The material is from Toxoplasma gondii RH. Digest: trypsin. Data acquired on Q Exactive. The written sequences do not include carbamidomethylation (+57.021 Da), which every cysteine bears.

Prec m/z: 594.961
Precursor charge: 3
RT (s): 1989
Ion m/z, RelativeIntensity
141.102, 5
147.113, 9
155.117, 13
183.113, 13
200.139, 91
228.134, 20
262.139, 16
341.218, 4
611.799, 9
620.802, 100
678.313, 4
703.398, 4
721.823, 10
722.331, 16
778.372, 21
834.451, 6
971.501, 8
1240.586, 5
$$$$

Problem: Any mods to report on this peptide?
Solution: None to report.

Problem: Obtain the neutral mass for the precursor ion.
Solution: 1781.861 Da, where the mass equals 3 times (m/z − 1.00728).

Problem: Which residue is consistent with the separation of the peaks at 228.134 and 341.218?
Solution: The residue matching the gap of 113.084 is leucine or isoleucine (L/I), residue mass 113.084.

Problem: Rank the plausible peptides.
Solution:
1) NILSDPGDHMLNTLDK | 0.99

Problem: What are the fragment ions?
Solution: y11++ 620.802 | a2 200.139 | y14++ 778.372 | b2 228.134 | y2 262.139 | y13++ M+1 722.331 | y13++ 721.823 | y1 147.113 | y11-H2O++ 611.799 | y8 971.501 | y11 1240.586 | y12++ 678.313 | y6 703.398 | b3 341.218

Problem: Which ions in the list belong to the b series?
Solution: b2 and b3.

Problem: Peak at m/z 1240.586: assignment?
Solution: Assignment for m/z 1240.586: y11, i.e. the last 11 residues (PGDHMLNTLDK), charge 1+.